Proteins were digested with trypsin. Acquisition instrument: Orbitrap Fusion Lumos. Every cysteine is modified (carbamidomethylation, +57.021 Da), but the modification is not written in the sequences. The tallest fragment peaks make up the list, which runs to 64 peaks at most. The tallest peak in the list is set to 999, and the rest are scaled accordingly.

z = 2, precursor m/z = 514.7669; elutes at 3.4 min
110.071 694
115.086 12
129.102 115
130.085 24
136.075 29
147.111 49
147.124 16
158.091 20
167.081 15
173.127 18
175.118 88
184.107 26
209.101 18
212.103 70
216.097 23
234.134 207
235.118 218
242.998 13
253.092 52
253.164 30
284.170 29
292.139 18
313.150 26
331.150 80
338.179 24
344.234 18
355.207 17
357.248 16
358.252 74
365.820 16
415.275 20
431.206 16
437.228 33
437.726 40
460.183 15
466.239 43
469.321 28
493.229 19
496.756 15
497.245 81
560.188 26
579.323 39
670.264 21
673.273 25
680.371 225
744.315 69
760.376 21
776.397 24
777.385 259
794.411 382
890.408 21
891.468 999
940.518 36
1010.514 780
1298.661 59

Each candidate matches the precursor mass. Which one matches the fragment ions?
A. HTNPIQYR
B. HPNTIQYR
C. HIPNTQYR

B.

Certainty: very strong, 99%
Marked peaks: y1 175.118 | y2 338.179 | y3 466.239 | y4 579.323 | y5 680.371 | y6 794.411 | y7 891.468 | b2 235.118 | y1-NH3 158.091 | y6-H2O 776.397 | y6-NH3 777.385 | y7-H2O++ 437.228 | y7-NH3++ 437.726 | b3-H2O 331.150 | PN-CO internal 184.107 | PN internal 212.103 | NT internal 216.097 | PNT internal 313.150 | imm. H 110.071 | imm. Y 136.075
Probable second peptide in the scan: HDCFLAHK (2+), giving y1 147.111 | b2 253.092 | y2 284.170 | y3 355.207 | b4 560.188 | b5 673.273 | b6 744.315